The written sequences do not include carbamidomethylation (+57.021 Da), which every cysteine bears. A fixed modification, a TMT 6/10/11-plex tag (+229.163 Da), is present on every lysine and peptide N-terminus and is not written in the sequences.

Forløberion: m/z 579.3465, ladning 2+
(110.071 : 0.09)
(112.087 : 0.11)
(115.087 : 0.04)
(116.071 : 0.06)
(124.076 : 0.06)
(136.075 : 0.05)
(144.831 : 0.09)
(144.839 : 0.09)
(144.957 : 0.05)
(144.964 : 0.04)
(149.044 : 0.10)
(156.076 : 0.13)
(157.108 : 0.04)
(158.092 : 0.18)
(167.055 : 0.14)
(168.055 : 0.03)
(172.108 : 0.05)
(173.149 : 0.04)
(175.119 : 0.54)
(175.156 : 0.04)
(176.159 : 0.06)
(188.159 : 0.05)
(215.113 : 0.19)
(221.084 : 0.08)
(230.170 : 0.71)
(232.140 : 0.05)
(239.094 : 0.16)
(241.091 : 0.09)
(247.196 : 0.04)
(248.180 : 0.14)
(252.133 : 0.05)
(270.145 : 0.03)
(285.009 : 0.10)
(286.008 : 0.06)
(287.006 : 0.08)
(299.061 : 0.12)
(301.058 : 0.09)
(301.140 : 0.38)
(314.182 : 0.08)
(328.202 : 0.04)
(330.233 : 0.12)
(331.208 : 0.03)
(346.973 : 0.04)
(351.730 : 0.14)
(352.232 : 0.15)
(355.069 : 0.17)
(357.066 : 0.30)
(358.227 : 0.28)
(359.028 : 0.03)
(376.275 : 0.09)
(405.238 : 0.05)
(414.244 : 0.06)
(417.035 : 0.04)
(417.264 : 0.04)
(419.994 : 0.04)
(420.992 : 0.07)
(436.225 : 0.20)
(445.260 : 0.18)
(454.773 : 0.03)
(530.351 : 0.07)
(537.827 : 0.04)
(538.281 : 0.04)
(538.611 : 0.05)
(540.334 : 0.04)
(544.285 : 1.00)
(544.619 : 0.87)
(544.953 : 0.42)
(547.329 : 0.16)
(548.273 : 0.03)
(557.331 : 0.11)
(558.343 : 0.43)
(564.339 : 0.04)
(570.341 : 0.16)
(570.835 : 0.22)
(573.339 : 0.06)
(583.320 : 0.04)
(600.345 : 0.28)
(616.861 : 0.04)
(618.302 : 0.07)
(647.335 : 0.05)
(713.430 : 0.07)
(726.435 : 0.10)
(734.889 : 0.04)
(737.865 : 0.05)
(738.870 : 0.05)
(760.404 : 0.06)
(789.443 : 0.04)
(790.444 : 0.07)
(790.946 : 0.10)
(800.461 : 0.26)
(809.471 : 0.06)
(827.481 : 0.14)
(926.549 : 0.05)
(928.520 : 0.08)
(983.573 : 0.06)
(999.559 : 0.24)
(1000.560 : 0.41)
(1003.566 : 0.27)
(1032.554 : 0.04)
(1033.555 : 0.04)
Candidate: QSLPATVGR - 0.99
Backbone bonds with an ion: 7 of 8 | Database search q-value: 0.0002 | From protein: Glycosyltransferase family 4 protein (E8L03_20220, A0ABX6NN27) | Observed mass: 1156.678 Da | Order not fixed by the main ion series: P4-A5
Explained peaks:
* 112.09 = immonium R-17
* 157.11 = y1-18
* 158.09 = y1-17
* 175.12 = y1
* 215.11 = y2-17
* 230.17 = tag ion
* 232.14 = y2
* 252.13 = PAT-18 internal
* 270.15 = PAT internal
* 314.18 = y3-17
* 330.23 = a1
* 331.21 = y3
* 358.23 = b1
* 414.24 = y4-18
* 417.26 = a2
* 445.26 = b2
* 530.35 = a3
* 540.33 = b3-18
* 558.34 = b3
* 570.34 = precursor-18(2+)
* 570.84 = precursor-17(2+)
* 583.32 = y6-17
* 600.35 = y6
* 713.43 = y7
* 726.44 = b5
* 800.46 = y8
* 809.47 = b6-18
* 827.48 = b6
* 926.55 = b7
* 983.57 = b8

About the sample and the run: Sample source (organism): Oceanidesulfovibrio marinus. The sample: run type: fraction series; strain: CS1; material: cells. Enzyme: trypsin. Data were collected with HCD fragmentation on Q Exactive Plus.